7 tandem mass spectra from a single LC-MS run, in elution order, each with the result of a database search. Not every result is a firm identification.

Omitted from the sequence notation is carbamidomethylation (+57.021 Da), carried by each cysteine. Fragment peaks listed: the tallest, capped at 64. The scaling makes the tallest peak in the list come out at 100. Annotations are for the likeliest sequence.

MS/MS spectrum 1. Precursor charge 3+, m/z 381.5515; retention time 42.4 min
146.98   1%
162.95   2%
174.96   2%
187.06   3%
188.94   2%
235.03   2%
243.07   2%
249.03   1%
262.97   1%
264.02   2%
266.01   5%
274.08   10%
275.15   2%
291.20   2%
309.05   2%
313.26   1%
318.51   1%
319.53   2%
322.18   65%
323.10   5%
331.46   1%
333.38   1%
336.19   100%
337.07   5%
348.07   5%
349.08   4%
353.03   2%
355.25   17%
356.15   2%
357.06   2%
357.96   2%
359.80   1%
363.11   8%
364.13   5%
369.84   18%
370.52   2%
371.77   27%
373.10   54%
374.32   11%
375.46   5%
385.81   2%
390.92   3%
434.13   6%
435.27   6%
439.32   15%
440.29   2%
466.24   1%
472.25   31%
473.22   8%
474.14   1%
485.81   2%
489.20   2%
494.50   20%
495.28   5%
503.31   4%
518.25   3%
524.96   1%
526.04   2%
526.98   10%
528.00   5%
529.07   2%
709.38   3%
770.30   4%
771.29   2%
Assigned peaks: 371.77: b4 or y3
Call: GNVTRSRPQK
Reliability: 0.65
Could also be: -

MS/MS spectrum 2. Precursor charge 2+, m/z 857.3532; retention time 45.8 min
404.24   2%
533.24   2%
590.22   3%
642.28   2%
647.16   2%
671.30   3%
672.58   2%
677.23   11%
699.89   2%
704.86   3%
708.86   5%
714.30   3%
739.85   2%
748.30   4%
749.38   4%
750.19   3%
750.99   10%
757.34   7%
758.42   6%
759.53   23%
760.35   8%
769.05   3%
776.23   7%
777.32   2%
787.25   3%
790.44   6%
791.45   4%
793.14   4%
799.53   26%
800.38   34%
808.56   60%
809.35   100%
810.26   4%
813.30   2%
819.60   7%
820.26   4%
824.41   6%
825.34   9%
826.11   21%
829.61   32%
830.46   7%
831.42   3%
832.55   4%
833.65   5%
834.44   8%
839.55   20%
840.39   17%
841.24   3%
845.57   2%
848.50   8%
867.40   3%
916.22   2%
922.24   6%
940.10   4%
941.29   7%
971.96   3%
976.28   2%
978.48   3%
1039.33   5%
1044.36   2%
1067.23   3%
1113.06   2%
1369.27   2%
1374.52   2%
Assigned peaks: 867.40: y7, 647.16: b7, 748.30: b8 +T, 808.56: prec-98^2, 848.50: prec-18^2
Call: SLSGSTNTVS[Phospho]S[Phospho]EGVTK
Reliability: 0.50
Could also be: SLSGSTNTVS[Phospho]SEGVT[Phospho]K (0.10); SLSGSTNT[Phospho]VSS[Phospho]EGVTK (0.10); SLSGSTNTVSS[Phospho]EGVT[Phospho]K (0.05)

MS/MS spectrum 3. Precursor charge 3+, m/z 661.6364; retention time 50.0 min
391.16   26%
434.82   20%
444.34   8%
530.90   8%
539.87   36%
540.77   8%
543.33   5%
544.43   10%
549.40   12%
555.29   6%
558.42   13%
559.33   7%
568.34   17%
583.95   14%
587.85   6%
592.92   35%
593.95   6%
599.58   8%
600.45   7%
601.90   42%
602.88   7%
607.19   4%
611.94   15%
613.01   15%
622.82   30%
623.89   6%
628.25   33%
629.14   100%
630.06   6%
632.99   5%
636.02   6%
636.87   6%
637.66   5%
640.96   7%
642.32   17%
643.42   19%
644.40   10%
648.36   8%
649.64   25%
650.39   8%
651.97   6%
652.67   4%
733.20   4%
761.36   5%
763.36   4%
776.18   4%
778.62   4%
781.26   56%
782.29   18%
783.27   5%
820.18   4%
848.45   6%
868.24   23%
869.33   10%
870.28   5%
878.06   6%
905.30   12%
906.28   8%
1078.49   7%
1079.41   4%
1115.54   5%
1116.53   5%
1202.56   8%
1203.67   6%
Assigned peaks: 555.29: y5, 781.26: y7 +PE, 391.16: y7^2, 868.24: y8 +S, 434.82: y8^2, 1078.49: y10 +PL, 539.87: y10^2, 568.34: y11^2 +G, 611.94: y12^2 +S, 761.36: b7, 848.45: b8 +S, 905.30: b9 +G, 1115.54: b11 +PL, 558.42: b11^2, 1202.56: b12 +S, 601.90: b12^2, 650.39: b13^2 +P, 642.32: b6-18, 549.40: b11-18^2, 592.92: b12-18^2, 629.14: prec-98^3, 782.29: y7 isotope, 869.33: y8 isotope, 906.28: b9 isotope, 1079.41: y10 isotope, 1203.67: b12 isotope
Call: DKTESVTSGPLSPEGS[Phospho]PSK
Reliability: 0.85
Could also be: DKTESVTSGPLSPEGSPS[Phospho]K (0.15)
Elemental formula: C79H132N21O36P | Monoisotopic mass: 1981.8881 Da | Bond coverage: 7 of 18

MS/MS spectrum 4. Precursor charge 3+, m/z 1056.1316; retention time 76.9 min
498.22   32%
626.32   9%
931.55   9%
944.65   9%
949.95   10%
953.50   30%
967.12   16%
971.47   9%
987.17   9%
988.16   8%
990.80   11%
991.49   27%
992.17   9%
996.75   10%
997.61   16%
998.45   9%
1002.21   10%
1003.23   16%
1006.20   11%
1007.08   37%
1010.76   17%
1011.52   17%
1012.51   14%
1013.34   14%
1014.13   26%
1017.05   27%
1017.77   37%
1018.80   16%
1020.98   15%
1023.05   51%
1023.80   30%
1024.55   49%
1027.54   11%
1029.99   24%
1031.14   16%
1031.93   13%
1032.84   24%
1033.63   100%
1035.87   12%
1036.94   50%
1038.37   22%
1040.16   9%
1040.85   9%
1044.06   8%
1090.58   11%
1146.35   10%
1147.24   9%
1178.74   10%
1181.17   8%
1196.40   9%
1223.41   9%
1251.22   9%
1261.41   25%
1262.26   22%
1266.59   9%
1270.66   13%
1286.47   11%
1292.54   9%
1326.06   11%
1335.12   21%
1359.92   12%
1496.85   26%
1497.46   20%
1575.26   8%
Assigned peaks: 498.22: y4, 626.32: y5 +Q, 1292.54: y11, 953.50: y18^2, 1261.41: b12, 1496.85: b29^2, 971.47: b9-17, 1020.98: b21-98^2, 1326.06: b26-18^2, 1023.05: prec-98^3, 1262.26: b12 isotope
Call: WALSTEDANASDPSAEGTAS[Phospho]PESDAQPLIR
Reliability: 0.40
Could also be: WALSTEDANASDPSAEGTASPES[Phospho]DAQPLIR (0.15)

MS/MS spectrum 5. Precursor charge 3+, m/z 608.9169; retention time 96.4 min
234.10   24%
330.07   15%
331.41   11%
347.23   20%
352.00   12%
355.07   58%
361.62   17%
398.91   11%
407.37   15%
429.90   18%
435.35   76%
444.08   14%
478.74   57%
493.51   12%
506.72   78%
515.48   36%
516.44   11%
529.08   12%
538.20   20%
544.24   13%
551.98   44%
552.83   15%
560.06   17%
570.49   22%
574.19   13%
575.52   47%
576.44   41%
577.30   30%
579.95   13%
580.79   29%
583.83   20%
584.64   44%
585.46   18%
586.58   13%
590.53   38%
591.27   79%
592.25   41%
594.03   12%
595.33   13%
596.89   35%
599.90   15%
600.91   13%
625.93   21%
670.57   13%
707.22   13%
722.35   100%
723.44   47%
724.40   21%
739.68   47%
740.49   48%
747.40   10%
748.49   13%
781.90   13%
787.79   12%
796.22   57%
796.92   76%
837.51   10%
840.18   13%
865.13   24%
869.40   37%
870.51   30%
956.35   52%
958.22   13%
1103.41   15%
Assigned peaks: 234.10: y2 +SK, 347.23: y3 +L, 722.35: y6 +FDL, 869.40: y7 +F, 435.35: y7^2, 515.48: y8^2 +C, 579.95: y9^2 +E, 538.20: b5, 796.22: b7 +EE, 398.91: b7^2, 956.35: b8 +C, 478.74: b8^2, 1103.41: b9 +F, 551.98: b9^2, 625.93: b10^2 +F, 739.68: b12^2 +DL, 429.90: b8-98^2, 747.40: b13-98^2, 723.44: y6 isotope
Call: APS[Phospho]SDEECFFDLLSK
Reliability: 0.50
Could also be: APSS[Phospho]DEECFFDLLSK (0.45)

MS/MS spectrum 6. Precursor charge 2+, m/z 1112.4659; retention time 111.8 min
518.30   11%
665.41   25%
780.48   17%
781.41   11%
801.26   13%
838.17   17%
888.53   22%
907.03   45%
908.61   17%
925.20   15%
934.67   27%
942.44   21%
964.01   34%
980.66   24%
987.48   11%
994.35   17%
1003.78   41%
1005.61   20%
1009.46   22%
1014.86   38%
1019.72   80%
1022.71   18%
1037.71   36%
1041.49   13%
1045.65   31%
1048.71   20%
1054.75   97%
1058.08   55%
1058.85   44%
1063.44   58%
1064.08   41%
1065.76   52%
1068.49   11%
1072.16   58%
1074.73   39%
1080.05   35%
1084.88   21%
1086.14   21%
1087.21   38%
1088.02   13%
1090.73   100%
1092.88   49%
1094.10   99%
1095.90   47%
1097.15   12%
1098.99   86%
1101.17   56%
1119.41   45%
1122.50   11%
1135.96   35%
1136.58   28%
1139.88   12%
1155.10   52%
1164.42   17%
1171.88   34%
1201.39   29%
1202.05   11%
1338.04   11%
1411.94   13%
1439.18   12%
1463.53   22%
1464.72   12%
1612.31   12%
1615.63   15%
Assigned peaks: 518.30: y4, 665.41: y5 +F, 780.48: y6 +D, 908.61: y7 +Q, 1009.46: y8 +T, 1122.50: y9 +L, 1463.53: y12 +PED, 987.48: b8, 907.03: y15-98^2, 942.44: y16-98^2, 1063.44: prec-98^2, 781.41: y6 isotope, 1464.72: y12 isotope
Call: ELALS[Phospho]S[Phospho]PEDLTQDFEELK
Reliability: 0.85
Could also be: -
Elemental formula: C90H144N20O41P2 | Monoisotopic mass: 2222.9273 Da | Bond coverage: 8 of 17

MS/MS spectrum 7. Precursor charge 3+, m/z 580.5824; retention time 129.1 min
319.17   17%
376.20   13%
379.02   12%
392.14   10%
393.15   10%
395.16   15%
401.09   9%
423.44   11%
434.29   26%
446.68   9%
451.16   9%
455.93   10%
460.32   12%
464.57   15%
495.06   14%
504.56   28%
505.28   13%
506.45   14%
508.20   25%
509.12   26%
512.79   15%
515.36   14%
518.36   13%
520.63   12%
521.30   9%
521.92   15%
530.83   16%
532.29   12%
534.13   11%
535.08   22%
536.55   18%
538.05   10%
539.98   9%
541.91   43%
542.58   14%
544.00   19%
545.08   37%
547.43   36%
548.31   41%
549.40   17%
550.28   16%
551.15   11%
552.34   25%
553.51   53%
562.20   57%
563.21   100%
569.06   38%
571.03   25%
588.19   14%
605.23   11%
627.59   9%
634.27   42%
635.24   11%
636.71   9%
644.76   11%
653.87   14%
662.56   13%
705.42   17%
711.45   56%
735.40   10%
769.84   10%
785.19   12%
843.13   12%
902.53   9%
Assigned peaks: 319.17: y3 +GSR, 434.29: y4 +D, 547.43: y5 +I, 634.27: y6 +S, 705.42: y7 +A, 518.36: b9^2, 553.51: b10^2 +A, 653.87: b12^2 +SI, 711.45: b13^2 +D, 662.56: b13-98^2, 548.31: prec-98^3, 635.24: y6 isotope
Call: S[Phospho]RTASLTS[Phospho]AASIDGSR
Reliability: 0.20
Could also be: SRTAS[Phospho]LTS[Phospho]AASIDGSR (0.15); S[Phospho]RTASLT[Phospho]SAASIDGSR (0.10); S[Phospho]RTAS[Phospho]LTSAASIDGSR (0.10)

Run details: This one is from Mus musculus. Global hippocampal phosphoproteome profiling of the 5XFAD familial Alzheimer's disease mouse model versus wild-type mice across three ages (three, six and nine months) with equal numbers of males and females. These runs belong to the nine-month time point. Recorded for this sample: material: hippocampus; time: 9 months of age; extract: TiO2-enriched phosphopeptides. For digestion, trypsin was used. Fragmentation: CID; instrument: LTQ Orbitrap Elite. MS2 resolution: low (0.5 m/z tolerance).